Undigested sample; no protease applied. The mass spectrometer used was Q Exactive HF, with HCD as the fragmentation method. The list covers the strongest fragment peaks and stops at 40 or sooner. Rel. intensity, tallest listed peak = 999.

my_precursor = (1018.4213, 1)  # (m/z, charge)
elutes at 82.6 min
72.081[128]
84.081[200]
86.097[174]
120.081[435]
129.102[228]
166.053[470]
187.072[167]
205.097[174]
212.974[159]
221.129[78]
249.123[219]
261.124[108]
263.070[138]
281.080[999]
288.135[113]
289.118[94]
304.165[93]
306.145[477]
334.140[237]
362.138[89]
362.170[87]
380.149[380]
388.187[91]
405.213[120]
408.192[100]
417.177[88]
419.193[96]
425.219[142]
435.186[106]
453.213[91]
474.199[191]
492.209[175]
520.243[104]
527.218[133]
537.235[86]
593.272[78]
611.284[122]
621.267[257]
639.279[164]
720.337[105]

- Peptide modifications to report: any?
  Yes. Modification list: oxidation on M9.

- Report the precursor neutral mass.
  1017.414 Da, calculated as (m/z − 1.00728) × 1.

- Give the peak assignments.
  72.08 is imm(V); 120.08 is imm(F); 166.05 is y_1; 187.07 is b_2; 205.10 is GF internal; 221.13 is FT-CO internal; 249.12 is FT internal; 263.07 is y_2-H2O; 281.08 is y_2; 304.17 is GFV internal; 306.15 is a_3; 334.14 is b_3; 362.14 is y_3-H2O; 362.17 is FVD internal; 380.15 is y_3; 405.21 is TGFV internal; 417.18 is b_4-H2O; 419.19 is GFVD internal; 435.19 is b_4; 453.21 is FTGF internal; 474.20 is b_5-H2O; 492.21 is b_5; 520.24 is y_5-CH4SO; 527.22 is y_4; 611.28 is a_6; 621.27 is b_6-H2O; 639.28 is b_6; 720.34 is b_7-H2O

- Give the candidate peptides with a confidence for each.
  {"GEFTGFVDM[Oxidation]": 0.99}